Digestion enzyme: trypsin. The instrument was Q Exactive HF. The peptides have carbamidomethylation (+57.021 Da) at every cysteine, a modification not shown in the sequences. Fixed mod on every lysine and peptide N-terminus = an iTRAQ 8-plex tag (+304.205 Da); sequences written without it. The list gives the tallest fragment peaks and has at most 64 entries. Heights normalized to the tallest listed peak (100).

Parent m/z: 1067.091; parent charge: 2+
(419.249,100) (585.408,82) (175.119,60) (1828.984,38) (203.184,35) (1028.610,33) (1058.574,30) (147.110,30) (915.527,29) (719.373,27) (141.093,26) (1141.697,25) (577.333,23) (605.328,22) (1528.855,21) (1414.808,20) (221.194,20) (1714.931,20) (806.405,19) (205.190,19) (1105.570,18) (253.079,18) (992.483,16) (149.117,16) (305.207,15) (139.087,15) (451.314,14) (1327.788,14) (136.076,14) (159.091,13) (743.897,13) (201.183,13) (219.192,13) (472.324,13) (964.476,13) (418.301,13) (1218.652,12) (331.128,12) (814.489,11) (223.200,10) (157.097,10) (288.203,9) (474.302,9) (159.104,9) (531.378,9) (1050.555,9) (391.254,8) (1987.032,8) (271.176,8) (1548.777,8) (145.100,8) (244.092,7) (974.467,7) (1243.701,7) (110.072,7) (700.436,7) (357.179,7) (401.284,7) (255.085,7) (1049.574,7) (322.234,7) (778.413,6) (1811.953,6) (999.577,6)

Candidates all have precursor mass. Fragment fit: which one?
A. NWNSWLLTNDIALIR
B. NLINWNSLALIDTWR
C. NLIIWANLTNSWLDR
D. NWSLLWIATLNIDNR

A

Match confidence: 99%
Fragment annotation:
175.119 y1 +R
288.203 y2 +I
401.284 y3 +L
472.324 y4 +A
585.408 y5 +I
700.436 y6 +D
814.489 y7 +N
915.527 y8 +T
1028.610 y9 +L
1141.697 y10 +L
1327.788 y11 +W
1414.808 y12 +S
1528.855 y13 +N
1714.931 y14 +W
419.249 b1 +N
605.328 b2 +W
719.373 b3 +N
806.405 b4 +S
992.483 b5 +W
1105.570 b6 +L
1218.652 b7 +L
1548.777 b10 +TND
271.176 y2-NH3
974.467 b5-H2O
391.254 a1
577.333 a2
778.413 a4
1058.574 precursor-NH3²⁺
159.091 imm(W)